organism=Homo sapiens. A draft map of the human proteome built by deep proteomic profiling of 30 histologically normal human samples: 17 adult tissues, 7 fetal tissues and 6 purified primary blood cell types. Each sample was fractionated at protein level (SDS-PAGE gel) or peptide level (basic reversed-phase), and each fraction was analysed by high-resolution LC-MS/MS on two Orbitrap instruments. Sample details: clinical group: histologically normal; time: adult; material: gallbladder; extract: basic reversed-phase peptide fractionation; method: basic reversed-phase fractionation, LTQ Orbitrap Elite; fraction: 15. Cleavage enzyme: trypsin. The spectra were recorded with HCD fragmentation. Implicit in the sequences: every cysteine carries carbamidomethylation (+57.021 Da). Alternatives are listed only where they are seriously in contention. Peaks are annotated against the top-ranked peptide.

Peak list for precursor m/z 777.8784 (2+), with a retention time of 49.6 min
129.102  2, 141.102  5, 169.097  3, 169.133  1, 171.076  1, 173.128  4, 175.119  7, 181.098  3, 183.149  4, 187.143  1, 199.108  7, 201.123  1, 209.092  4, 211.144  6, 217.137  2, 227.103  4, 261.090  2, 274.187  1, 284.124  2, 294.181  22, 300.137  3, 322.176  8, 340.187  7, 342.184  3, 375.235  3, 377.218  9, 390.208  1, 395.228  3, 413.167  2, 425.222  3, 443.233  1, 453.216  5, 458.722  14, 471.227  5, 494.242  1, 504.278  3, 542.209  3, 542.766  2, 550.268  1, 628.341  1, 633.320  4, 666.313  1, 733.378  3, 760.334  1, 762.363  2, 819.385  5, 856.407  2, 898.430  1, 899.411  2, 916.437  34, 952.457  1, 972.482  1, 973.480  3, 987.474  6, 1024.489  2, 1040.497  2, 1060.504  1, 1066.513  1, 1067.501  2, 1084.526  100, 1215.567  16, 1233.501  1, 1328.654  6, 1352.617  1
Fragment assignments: {"175.119": "y1 +R", "274.187": "y2 +V", "375.235": "y3 +T", "504.278": "y4 +E", "633.320": "y5 +E", "762.363": "y6 +Q(deam)", "819.385": "y7 +G", "916.437": "y8 +P", "458.722": "y8(2+)", "987.474": "y9 +A", "494.242": "y9(2+)", "1084.526": "y10 +P", "542.766": "y10(2+)", "1215.567": "y11 +M", "1328.654": "y12 +I", "227.103": "b2 +EP", "340.187": "b3 +I", "471.227": "b4 +M", "898.430": "y8-18", "899.411": "y8-17", "1066.513": "y10-18", "1067.501": "y10-17", "209.092": "b2-18", "322.176": "b3-18", "453.216": "b4-18", "550.268": "b5-18", "199.108": "a2", "443.233": "a4", "141.102": "int(PA-28)", "169.097": "int(PA)", "173.128": "int(TV-28)", "183.149": "int(PI-28)", "201.123": "int(TV)", "211.144": "int(PI)", "284.124": "int(PGQ(deam))", "300.137": "int(MPA)", "342.184": "int(PIM)", "413.167": "int(PGQ(deam)E)", "542.209": "int(PGQ(deam)EE)"}
Top hit: EPIMPAPGQ(deam)EETVR
Posterior probability: 99%
Formula: C66H107N17O24S
Calculated mass: 1553.7396 Da
Explained intensity: 80%
Backbone bonds with an ion: 12 of 13
Source protein: Lipoma-preferred partner (LPP, Q93052)
Residues: 541-554
Species: Homo sapiens
Measured neutral mass: 1553.742 Da
Order not shown by the fragments: E1-P2